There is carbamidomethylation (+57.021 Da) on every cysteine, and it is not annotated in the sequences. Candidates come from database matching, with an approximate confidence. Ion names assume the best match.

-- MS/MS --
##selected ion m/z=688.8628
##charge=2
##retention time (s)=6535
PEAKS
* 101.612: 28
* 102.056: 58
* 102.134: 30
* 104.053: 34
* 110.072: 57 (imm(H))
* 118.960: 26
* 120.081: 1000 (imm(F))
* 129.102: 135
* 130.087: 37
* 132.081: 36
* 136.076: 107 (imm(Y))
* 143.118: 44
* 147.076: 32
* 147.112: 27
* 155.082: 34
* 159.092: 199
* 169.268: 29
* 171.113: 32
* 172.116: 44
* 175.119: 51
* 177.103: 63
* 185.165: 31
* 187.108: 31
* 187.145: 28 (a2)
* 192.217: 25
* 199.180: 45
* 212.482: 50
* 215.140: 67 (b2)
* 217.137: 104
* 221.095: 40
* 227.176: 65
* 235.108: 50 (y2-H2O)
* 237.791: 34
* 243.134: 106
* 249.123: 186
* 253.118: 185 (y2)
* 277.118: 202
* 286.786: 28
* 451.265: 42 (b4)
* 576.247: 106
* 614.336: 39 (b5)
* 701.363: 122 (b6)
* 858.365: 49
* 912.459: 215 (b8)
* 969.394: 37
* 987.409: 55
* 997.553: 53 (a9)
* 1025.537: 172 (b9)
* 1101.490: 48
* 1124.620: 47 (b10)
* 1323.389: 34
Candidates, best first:
* TIVHYSPNLVFS 0.99
Modifications: none
Molecular formula: C65H97N15O18
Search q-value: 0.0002
Measured neutral mass: 1375.711 Da
Termini: one end was not made by the enzyme

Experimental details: Material from Homo sapiens was analysed. Protein cleavage by trypsin. Instrument = Q Exactive HF; fragmentation = HCD.